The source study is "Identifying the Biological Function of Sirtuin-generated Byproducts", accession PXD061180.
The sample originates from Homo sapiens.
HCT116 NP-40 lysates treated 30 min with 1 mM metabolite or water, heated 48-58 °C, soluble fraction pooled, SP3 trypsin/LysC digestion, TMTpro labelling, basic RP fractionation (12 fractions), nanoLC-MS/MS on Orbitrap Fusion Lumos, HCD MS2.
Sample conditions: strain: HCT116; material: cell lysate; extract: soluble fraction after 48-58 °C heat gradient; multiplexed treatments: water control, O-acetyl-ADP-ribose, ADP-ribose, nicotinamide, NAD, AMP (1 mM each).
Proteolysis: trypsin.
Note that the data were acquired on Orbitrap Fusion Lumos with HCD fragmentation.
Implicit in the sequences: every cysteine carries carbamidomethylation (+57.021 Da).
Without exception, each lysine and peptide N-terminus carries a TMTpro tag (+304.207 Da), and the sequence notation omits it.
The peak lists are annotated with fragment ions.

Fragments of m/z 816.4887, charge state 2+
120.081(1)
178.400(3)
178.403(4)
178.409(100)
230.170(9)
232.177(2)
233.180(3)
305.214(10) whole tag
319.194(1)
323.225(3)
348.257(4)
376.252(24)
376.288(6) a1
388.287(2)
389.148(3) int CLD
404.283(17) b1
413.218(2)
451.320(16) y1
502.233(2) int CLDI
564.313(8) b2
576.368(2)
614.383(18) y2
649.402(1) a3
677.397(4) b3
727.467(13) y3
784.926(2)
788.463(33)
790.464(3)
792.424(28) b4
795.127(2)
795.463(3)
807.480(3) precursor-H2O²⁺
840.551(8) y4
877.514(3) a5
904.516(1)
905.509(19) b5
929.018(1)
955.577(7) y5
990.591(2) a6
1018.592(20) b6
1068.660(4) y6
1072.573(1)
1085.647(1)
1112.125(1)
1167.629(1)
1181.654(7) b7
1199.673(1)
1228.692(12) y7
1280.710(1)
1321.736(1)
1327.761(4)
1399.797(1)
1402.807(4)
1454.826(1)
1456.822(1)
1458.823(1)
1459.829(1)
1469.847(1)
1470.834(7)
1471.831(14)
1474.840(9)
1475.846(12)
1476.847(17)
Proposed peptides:
1) VCLDIIYK	0.99
Modified residues: only the fixed ones
Calculated monoisotopic mass: 1630.9613 Da
Precursor error: +0.9 ppm
Bonds covered: 7 of 7
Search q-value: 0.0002
Source protein: DNA-dependent protein kinase catalytic subunit (PRKDC, P78527)
Residues: 2434-2441
Order taken from the database: none